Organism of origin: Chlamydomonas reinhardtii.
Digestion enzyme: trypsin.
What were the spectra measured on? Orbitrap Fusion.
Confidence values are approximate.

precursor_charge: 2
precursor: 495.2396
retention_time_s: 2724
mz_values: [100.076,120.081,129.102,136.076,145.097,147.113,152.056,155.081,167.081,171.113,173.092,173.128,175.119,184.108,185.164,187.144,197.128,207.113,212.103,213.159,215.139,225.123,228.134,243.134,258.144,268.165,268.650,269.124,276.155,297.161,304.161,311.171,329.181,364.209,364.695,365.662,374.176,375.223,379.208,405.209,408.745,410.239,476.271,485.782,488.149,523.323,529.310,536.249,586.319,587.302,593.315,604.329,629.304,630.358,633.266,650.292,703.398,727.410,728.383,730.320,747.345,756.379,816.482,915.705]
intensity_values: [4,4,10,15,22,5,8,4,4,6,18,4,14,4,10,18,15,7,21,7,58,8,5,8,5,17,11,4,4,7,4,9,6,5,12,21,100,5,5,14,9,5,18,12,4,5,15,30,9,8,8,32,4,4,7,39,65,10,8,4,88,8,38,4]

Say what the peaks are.
175.12 is y1 +R, 304.16 is y2 +E, 405.21 is y3 +T, 536.25 is y4 +M, 650.29 is y5 +N, 747.35 is y6 +P, 374.18 is y6++, 243.13 is b2 +EL, 633.27 is y5-NH3, 730.32 is y6-NH3, 365.66 is y6-NH3++, 225.12 is b2-H2O, 215.14 is a2, 184.11 is internal-PN-CO, 212.10 is internal-PN

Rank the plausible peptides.
ELPNMTER (prob. 0.99)

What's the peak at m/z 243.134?
m/z 243.134: b2, the first 2 residues (EL), charge 1+.

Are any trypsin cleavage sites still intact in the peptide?
Count: 0.

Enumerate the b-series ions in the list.
b2.

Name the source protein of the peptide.
Lysine--tRNA ligase (CHLRE_03g160500v5, A8J7C8), residues 484 to 491.